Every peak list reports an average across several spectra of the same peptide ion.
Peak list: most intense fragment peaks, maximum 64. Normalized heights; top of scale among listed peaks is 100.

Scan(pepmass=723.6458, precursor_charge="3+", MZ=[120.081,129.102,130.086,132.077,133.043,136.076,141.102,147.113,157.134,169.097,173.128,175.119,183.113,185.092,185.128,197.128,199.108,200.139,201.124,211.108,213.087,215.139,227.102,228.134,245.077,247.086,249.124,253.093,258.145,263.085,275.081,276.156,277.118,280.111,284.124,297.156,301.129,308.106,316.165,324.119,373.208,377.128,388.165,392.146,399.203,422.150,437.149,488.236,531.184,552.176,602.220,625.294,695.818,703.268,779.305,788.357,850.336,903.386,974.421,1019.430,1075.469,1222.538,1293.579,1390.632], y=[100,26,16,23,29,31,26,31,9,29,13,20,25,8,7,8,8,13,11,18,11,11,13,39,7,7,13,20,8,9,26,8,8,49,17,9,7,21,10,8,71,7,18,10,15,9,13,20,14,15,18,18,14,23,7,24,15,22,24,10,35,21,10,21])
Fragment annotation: 147.113 y1+ | 276.156 y2+ | 373.208 y3+ | 488.236 y4+ | 625.294 y5+ | 788.357 y6+ | 903.386 y7+ | 974.421 y8+ | 1075.469 y9+ | 1222.538 y10+ | 1293.579 y11+ | 1390.632 y12+ | 695.818 y12++ | 228.134 b2+ | 388.165 b3+ | 779.305 b6+ | 129.102 y1-H2O+ | 130.086 y1-NH3+ | 258.145 y2-H2O+ | 211.108 b2-NH3+ | 200.139 a2+ | 141.102 internal PA-CO | 169.097 internal PA | 185.092 internal DP-CO | 199.108 internal PE-CO | 213.087 internal DP | 227.102 internal PE | 245.077 internal ED | 247.086 internal NC[+57.0215]-CO | 249.124 internal FT | 253.093 internal HD | 275.081 internal NC[+57.0215] | 277.118 internal FE | 280.111 internal C[+57.0215]F-CO | 284.124 internal DPA | 301.129 internal YH | 308.106 internal C[+57.0215]F | 316.165 internal PAF | 392.146 internal FED | 422.150 internal NC[+57.0215]F | 437.149 internal C[+57.0215]FE | 531.184 internal DYHD | 552.176 internal C[+57.0215]FED | 120.081 imm(F) | 133.043 imm(C(cam)) | 136.076 imm(Y)
Top candidate: INC[+57.0215]FEDPAFTADYHDPEK
Probability correct: 0.99
Alternative assignments: nothing close
Elemental formula: C96H133N23O33S; Calculated mass: 2167.9157 Da; Organism: Escherichia coli

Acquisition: Organism: Escherichia coli. Fragmentation technique: HCD.